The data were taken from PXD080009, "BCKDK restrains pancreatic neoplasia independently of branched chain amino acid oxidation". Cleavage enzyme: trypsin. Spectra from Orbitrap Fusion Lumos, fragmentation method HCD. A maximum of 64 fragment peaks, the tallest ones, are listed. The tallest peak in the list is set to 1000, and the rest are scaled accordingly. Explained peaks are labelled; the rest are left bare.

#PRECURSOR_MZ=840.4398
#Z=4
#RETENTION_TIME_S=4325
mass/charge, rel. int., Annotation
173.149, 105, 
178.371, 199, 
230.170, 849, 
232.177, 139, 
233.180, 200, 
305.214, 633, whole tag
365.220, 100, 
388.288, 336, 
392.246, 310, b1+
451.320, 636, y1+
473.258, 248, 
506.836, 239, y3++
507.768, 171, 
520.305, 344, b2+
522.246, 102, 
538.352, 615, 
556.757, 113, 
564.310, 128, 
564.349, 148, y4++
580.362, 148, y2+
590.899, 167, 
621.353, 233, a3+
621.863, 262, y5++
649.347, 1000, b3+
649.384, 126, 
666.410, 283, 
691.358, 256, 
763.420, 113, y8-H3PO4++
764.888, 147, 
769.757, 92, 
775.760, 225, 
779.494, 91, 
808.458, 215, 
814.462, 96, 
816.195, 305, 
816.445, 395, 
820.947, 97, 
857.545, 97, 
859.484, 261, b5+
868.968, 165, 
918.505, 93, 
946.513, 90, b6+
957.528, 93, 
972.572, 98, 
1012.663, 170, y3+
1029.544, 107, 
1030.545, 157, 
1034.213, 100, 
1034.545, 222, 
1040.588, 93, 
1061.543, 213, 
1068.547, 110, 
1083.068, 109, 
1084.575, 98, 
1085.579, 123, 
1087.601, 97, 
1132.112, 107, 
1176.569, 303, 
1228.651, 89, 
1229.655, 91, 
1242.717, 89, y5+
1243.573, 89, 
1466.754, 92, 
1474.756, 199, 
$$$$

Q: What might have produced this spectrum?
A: (tmtpro)-SQEPISNDQK(tmtpro)VS(ph)DDDK(tmtpro)EK(tmtpro)
Certainty: very strong, 98%

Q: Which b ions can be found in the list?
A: b1, b2, b3, b5 and b6.

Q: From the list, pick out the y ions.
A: y1, y2, y3, y4 and y5.

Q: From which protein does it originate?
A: Protein LYRIC (Mtdh, Q80WJ7), residues 412 to 429.

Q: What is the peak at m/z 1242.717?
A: m/z 1242.717 = y5+; the last 5 residues (DDKEK), charge 1+.